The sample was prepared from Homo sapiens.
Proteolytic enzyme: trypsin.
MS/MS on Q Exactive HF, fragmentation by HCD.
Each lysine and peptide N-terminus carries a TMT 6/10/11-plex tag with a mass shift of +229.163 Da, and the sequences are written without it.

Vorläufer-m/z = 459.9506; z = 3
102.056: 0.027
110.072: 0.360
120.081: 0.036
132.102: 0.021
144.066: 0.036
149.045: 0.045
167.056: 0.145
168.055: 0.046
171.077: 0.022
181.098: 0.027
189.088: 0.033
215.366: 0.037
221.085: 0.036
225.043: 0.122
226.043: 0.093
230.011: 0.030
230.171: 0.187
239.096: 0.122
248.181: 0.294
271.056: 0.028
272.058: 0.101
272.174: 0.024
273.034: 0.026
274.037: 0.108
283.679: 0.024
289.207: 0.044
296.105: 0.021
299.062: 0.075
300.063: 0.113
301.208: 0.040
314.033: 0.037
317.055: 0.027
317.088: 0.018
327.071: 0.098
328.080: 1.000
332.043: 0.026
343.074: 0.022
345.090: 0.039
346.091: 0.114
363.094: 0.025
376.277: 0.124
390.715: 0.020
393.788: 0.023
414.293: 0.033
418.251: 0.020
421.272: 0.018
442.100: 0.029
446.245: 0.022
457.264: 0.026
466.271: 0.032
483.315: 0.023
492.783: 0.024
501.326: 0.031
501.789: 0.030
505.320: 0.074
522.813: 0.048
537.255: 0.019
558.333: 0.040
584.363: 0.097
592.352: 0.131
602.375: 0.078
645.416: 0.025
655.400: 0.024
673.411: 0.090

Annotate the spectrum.
230.171: tag ion, 592.352: y3, 376.277: y1, 584.363: b4-H2O, 673.411: b5, 602.375: b4, 505.320: y2, 301.208: b1, 414.293: b2, 501.326: b3, 102.056: immonium E, 645.416: a5, 655.400: b5-H2O, 483.315: b3-H2O

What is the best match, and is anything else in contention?
ALSTALSEK
Match probability: 0.99

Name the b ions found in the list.
b1, b2, b3, b4 and b5.